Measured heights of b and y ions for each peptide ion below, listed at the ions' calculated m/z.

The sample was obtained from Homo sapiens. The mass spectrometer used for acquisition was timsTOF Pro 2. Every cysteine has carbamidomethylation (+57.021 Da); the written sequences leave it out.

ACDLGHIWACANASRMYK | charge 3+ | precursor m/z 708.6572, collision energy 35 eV
```
310.176 63 = y2+
347.102 100 = b3+
384.179 54 = b7++
435.219 43 = y7++
460.186 44 = b4+
470.737 54 = y8++
477.219 4 = b8++
512.737 64 = b9++
517.208 39 = b5+
550.752 62 = y9++
586.271 72 = y10++
592.752 50 = b10++
597.318 32 = y4+
628.271 59 = b11++
654.266 35 = b6+
679.311 63 = y11++
684.350 25 = y5+
735.853 9 = y12++
755.387 33 = y6+
767.350 29 = b7+
804.382 61 = y13++
832.893 46 = y14++
842.378 30 = b15++
869.430 37 = y7+
889.435 42 = y15++
907.898 27 = b16++
940.467 13 = y8+
946.948 90 = y16++
953.430 26 = b8+
989.429 68 = b17++
1024.467 46 = b9+
1026.964 22 = y17++
1100.498 10 = y9+
1171.535 22 = y10+
1184.498 59 = b10+
1255.535 46 = b11+
1357.614 22 = y11+
1470.698 37 = y12+
```

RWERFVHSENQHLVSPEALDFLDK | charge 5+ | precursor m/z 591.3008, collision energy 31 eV
```
375.224 100 = y3+
506.267 66 = b7++
522.292 68 = y4+
637.319 34 = y5+
735.355 63 = b11++
750.403 55 = y6+
803.885 53 = b12++
821.440 98 = y7+
909.961 62 = b14++
953.477 74 = b15++
1047.536 34 = y9+
1134.568 19 = y10+
1469.703 7 = b11+
```

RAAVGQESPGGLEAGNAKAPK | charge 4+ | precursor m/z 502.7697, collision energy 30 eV
```
244.166 52 = y2+
315.203 39 = y3+
398.251 76 = b4+
400.206 50 = b8++
443.243 94 = y9++
455.272 82 = b5+
505.754 57 = b11++
514.335 33 = y5+
528.296 57 = y11++
556.807 43 = y12++
583.331 100 = b6+
605.333 74 = y13++
628.378 49 = y6+
648.849 10 = y14++
685.399 37 = y7+
712.374 57 = b7+
713.370 59 = y15++
756.436 64 = y8+
783.387 21 = b17++
799.406 56 = b8+
885.479 60 = y9+
998.563 46 = y10+
1010.501 35 = b11+
1055.584 42 = y11+
1112.606 36 = y12+
```